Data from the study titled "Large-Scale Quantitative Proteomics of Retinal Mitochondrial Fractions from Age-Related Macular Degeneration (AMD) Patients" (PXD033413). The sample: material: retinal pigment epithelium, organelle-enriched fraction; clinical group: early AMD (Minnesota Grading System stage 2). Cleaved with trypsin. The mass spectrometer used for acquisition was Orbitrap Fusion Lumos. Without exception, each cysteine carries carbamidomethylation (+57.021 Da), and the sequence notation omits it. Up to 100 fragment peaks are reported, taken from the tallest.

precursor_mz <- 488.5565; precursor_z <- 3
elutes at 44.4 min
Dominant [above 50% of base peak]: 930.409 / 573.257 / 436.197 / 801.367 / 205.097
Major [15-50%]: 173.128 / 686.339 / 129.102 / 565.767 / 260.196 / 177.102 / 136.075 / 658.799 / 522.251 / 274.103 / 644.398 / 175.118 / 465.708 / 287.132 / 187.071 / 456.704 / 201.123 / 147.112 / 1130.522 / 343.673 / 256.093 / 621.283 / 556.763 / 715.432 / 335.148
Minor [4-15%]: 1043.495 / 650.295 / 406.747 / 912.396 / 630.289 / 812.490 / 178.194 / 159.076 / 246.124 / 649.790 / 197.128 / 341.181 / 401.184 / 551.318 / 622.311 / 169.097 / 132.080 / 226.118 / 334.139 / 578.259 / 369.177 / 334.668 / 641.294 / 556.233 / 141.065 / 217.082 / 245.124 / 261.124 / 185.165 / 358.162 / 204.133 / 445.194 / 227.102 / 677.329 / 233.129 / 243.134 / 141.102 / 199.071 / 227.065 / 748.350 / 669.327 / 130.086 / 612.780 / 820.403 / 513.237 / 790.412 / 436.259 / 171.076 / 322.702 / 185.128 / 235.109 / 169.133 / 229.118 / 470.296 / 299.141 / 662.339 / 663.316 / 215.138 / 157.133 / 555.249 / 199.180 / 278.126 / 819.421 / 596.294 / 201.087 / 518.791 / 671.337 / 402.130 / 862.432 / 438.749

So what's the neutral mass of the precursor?
Subtract 1.00728 from the m/z and multiply the result by 3: 1462.648 Da.

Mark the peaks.
159.076 = internal GE-CO, 173.128 = internal SI-CO, 175.118 = y1, 177.102 = a2, 187.071 = internal GE, 199.071 = internal ES-H2O, 201.123 = internal SI, 205.097 = b2, 215.138 = internal IE-CO, 217.082 = internal ES, 229.118 = internal DL, 243.134 = internal IE, 256.093 = internal GES-H2O, 274.103 = internal GES, 278.126 = y4-H2O 2+, 287.132 = y4 2+, 334.139 = b3, 334.668 = y5-H2O 2+, 335.148 = y2, 343.673 = y5 2+, 358.162 = internal IED, 401.184 = y6 2+, 436.197 = y3, 445.194 = internal SIED, 456.704 = y7-H2O 2+, 465.708 = y7 2+, 522.251 = y8 2+, 555.249 = y4-H2O, 556.233 = y4-NH3, 556.763 = y9-H2O 2+, 565.767 = y9 2+, 573.257 = y4, 621.283 = y10-H2O 2+, 630.289 = y10 2+, 649.790 = y11-H2O 2+, 650.295 = y11-H2O 2+ iso1, 658.799 = y11 2+, 686.339 = y5, 801.367 = y6, 912.396 = y7-H2O, 930.409 = y7, 1043.495 = y8, 1130.522 = y9

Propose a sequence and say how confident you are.
FGESIEDLHTCR
Confidence in the match: very high

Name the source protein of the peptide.
GPI alpha-1,4-mannosyltransferase I, stabilizing subunit (PIGX, Q8TBF5), residues 67 to 78.

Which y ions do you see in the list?
y1, y2, y3, y4, y5, y6, y7, y8, y9, y10 and y11.

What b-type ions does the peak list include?
b2 and b3.